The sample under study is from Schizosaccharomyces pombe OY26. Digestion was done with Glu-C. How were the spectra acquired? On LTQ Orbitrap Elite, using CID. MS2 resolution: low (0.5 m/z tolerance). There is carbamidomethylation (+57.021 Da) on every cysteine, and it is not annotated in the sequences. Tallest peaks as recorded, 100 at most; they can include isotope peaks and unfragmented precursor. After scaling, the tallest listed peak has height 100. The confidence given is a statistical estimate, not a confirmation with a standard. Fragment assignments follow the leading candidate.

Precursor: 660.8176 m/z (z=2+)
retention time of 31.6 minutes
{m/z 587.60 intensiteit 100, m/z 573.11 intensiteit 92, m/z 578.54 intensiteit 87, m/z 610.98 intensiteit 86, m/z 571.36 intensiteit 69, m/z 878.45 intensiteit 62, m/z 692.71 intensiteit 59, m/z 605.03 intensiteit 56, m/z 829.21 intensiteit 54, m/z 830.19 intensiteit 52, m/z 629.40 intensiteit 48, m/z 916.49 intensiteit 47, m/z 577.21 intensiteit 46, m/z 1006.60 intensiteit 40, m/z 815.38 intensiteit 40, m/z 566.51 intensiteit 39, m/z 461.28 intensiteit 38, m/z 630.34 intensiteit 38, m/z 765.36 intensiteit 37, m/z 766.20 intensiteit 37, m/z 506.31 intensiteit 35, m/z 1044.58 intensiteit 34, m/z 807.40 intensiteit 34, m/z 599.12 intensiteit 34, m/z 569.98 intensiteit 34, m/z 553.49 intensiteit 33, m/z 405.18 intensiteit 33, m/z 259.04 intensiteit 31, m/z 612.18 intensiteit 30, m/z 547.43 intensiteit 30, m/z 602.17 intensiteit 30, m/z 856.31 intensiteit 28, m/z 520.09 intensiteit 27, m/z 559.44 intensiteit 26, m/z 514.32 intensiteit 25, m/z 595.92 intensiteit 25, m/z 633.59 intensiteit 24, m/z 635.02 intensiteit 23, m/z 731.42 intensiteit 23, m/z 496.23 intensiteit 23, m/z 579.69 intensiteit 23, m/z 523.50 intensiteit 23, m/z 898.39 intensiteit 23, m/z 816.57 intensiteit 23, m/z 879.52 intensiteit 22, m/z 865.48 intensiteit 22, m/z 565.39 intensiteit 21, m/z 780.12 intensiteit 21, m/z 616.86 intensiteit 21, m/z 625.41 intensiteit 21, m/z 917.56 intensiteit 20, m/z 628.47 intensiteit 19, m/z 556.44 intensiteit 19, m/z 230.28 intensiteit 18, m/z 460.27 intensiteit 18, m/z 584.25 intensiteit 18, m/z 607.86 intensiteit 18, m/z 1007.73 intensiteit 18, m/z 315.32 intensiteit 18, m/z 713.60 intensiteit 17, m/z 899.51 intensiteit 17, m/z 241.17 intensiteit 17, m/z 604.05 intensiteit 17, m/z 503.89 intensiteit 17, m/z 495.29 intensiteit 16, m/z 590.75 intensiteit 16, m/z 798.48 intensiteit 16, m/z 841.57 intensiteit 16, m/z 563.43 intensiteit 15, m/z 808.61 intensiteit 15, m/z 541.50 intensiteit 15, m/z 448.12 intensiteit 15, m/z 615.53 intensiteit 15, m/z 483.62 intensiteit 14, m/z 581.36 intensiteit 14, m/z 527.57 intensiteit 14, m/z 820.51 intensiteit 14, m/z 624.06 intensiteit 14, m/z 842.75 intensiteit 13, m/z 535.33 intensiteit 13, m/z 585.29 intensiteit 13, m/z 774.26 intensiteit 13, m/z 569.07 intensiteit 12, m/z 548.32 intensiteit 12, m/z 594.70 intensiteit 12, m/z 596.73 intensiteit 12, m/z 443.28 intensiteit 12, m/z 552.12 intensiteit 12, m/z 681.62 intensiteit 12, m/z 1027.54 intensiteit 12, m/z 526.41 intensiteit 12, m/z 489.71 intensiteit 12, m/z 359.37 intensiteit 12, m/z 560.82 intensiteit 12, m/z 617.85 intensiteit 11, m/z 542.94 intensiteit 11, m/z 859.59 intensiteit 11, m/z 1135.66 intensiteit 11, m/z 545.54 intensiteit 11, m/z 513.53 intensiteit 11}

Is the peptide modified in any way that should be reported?
No modification to report.

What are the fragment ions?
315.32: b3 or b6++
405.18: y3
443.28: b4
496.23: b5-H2O
503.89: y9++
506.31: y4
514.32: b5
604.05: y11++
629.40: b6
807.40: y7
815.38: b8
816.57: b8 13C
878.45: y8
879.52: y8 13C
916.49: b9
917.56: b9 13C
1006.60: y9
1007.73: y9 13C
1027.54: b10-NH3
1044.58: b10
1135.66: y10

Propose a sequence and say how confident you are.
1. NAEKADSVTKEE, probability 99%

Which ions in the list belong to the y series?
y3, y4, y7, y8, y9, y10 and y11.

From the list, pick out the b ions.
b4, b5, b6, b8, b9 and b10.

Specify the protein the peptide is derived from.
V-type proton ATPase subunit D (vma8, O59823), residues 213 to 224.